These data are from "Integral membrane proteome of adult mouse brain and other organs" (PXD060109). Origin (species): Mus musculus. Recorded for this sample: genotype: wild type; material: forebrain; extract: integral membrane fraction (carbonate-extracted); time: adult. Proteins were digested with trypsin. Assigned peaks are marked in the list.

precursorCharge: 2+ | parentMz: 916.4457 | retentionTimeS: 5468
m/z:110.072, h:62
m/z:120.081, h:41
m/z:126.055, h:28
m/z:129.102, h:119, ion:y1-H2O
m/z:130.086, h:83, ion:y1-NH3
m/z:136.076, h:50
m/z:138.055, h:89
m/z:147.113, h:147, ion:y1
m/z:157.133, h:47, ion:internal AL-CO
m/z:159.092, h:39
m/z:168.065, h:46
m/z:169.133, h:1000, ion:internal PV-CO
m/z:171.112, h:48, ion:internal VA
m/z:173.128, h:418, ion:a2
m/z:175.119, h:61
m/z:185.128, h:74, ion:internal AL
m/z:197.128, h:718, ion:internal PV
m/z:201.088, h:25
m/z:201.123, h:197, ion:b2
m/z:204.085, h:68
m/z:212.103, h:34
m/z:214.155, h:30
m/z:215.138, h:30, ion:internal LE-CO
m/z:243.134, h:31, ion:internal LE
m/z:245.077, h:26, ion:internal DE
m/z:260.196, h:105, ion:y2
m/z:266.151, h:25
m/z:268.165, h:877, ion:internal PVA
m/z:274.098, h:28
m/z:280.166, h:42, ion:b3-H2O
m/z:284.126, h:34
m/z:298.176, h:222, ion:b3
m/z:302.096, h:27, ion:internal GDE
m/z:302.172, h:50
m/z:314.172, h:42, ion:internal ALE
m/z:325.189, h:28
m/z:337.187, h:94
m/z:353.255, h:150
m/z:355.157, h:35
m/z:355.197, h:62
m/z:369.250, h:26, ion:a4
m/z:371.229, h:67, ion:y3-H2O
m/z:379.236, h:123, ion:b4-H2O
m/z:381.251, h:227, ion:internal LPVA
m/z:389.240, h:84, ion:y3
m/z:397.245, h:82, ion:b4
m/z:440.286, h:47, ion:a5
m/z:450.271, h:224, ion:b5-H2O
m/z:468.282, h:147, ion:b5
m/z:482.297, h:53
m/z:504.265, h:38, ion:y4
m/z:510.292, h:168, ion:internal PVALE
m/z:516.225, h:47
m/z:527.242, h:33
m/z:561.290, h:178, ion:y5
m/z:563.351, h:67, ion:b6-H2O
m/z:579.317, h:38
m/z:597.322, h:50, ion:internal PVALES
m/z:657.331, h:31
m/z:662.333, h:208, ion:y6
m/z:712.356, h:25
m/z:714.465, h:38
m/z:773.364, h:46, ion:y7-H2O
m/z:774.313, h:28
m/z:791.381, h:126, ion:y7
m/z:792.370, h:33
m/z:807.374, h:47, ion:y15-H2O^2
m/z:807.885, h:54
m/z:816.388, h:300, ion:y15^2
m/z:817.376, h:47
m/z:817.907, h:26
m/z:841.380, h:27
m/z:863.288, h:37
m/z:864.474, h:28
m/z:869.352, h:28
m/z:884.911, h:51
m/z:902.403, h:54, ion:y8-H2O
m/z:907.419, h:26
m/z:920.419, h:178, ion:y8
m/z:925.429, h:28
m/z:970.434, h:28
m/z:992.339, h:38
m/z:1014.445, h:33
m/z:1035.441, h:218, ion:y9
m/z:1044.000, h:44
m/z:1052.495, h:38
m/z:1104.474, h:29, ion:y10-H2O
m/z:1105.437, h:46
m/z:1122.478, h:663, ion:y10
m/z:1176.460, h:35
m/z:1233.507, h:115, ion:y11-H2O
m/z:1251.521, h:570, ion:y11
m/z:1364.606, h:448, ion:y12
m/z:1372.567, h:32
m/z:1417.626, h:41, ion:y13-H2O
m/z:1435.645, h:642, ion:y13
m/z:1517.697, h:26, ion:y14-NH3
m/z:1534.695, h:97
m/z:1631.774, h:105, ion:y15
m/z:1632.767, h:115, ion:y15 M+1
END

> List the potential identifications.
SLPVALESDEETGDELK
Assignment confidence: almost certain
Could also be: nothing close

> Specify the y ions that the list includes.
y1, y2, y3, y4, y5, y6, y7, y8, y9, y10, y11, y12, y13 and y15.